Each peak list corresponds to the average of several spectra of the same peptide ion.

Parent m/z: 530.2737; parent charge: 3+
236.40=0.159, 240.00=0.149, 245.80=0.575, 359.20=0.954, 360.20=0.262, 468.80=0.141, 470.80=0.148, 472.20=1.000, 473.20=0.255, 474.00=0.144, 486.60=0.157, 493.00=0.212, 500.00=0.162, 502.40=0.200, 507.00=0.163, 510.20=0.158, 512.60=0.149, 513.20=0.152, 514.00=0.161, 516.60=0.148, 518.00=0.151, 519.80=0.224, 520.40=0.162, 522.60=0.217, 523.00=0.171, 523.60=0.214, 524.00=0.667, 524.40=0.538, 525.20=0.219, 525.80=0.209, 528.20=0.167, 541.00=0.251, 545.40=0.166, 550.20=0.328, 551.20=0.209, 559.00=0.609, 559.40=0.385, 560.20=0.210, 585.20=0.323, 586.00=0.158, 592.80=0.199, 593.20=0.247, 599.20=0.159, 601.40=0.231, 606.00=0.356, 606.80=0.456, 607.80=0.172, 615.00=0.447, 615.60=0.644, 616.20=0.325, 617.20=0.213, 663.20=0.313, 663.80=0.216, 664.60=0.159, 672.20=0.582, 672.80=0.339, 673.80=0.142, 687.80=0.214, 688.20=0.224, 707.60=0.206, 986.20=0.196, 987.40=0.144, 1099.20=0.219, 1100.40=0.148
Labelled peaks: 245.80: y2 | 359.20: y3 | 472.20: y4 | 585.20: y5 | 486.60: y8^2+ | 559.00: b9^2+ | 615.60: b10^2+ | 672.20: b11^2+ | 707.60: b12^2+ | 240.00: b2-H2O | 599.20: b5-H2O | 550.20: b9-H2O^2+ | 606.80: b10-H2O^2+ | 663.20: b11-H2O^2+ | 524.40: prec-H2O^3+ | 360.20: y3 isotope | 473.20: y4 isotope
First choice: EKETEEEELILAR
Reliability: confident, 99%
Formula: C67H113N17O27
Monoisotopic mass: 1587.7992 Da
Backbone bonds with an ion: 6 of 12
Residues whose order the peaks leave open: E1-E5

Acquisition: Species: Danio rerio. Fragment ions were generated by CID. Fragment masses are of low resolution, good to about 0.5 m/z.